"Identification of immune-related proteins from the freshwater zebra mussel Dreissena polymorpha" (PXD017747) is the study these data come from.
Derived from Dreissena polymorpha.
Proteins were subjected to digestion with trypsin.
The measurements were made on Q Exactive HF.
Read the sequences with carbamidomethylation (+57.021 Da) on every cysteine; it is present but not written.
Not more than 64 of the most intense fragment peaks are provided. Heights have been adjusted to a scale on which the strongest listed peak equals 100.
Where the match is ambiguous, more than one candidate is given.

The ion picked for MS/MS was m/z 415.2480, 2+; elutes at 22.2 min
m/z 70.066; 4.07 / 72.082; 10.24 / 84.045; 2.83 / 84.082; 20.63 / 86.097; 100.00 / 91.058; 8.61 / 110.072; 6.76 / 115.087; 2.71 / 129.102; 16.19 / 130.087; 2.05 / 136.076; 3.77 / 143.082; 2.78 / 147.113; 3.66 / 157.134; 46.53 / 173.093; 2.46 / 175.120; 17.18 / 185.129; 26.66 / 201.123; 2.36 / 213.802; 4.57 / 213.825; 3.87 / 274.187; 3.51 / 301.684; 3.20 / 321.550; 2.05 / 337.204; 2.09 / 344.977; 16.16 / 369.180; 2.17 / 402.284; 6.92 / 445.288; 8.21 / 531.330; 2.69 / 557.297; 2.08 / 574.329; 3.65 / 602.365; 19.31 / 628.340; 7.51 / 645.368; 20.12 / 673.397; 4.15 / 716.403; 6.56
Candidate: LAAEK[Carbamyl]VR - 90%
Mods: carbamylation on K5; Theoretical neutral mass: 828.4818 Da; Mass error: -0.4 ppm; Intensity explained: 65%; Cleavages seen: 6 of 6; From protein: Peptidase S1 domain-containing protein (DPMN_149688, A0A9D4FGA7); Protein positions: 493-499; Neutral mass: 828.481 Da
Annotation: 72.082 = imm(V) | 84.045 = imm(E-18) | 86.097 = imm(L/I) | 115.087 = internal-AA-28 | 143.082 = internal-AA | 157.134 = a2 | 175.120 = y1 | 185.129 = b2 | 274.187 = y2 | 445.288 = y3 | 557.297 = y4-17 | 574.329 = y4 | 628.340 = y5-17 | 645.368 = y5 | 716.403 = y6